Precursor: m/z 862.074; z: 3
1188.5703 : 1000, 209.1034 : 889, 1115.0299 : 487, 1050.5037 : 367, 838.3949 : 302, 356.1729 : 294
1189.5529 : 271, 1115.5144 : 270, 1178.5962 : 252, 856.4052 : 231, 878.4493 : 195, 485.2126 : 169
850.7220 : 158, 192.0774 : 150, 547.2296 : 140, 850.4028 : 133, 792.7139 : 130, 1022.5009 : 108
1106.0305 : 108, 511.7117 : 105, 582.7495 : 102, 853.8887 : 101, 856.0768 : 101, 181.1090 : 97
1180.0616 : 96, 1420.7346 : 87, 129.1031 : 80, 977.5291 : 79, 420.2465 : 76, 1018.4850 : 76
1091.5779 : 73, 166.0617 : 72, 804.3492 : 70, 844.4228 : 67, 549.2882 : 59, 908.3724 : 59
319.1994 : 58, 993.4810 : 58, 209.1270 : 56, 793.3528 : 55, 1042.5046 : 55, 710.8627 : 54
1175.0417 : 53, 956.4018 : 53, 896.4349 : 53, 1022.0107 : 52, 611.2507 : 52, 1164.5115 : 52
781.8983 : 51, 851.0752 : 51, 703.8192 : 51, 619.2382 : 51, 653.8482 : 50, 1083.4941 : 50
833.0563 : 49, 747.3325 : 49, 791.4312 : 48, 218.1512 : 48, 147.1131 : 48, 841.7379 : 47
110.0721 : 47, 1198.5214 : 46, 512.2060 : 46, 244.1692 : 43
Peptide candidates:
1. AHFEGGGHDNAAGGKSNVSLEETTAK | 99%
Theoretical neutral mass: 2583.1950 Da
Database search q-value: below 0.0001
Organism: Cellulophaga lytica
Measured neutral mass: 2583.200 Da
Residues the ladder does not order: G7-H8, S19-E21
Ion assignments: [(110.0721, "immonium H"), (129.1031, "y1-H2O+"), (147.1131, "y1+"), (181.1090, "a2+"), (209.1034, "b2+"), (218.1512, "y2+"), (319.1994, "y3+"), (356.1729, "b3+"), (420.2465, "y4+"), (485.2126, "b4+"), (511.7117, "b10++"), (547.2296, "b11++"), (549.2882, "y5+"), (582.7495, "b12++"), (611.2507, "b13++"), (653.8482, "y12++"), (703.8192, "b15++"), (710.8627, "y14++"), (747.3325, "b16++"), (781.8983, "y16++"), (792.7139, "y24+++"), (793.3528, "b8+"), (804.3492, "b17++"), (838.3949, "y25+++"), (853.8887, "b18++"), (856.0768, "parent-H2O+++"), (856.4052, "parent-NH3+++"), (878.4493, "y8+"), (896.4349, "y18++"), (908.3724, "b9+"), (977.5291, "y9+"), (993.4810, "y20++"), (1022.0107, "y21++"), (1050.5037, "y22++"), (1091.5779, "y10+"), (1106.0305, "y23-H2O++"), (1115.0299, "y23++"), (1175.0417, "b24-H2O++"), (1178.5962, "y11+"), (1180.0616, "y24-NH3++"), (1188.5703, "y24++"), (1420.7346, "y14+")]

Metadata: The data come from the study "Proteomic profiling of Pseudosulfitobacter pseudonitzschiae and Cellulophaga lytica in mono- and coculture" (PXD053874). Species listed for the study: Cellulophaga lytica and Pseudosulfitobacter pseudonitzschiae. Sample conditions: material: cells from agar colonies; medium: RMAR agar (1.2% agar). Proteins were cut into peptides with trypsin. Precursors were fragmented using HCD; instrument: Orbitrap Exploris 480.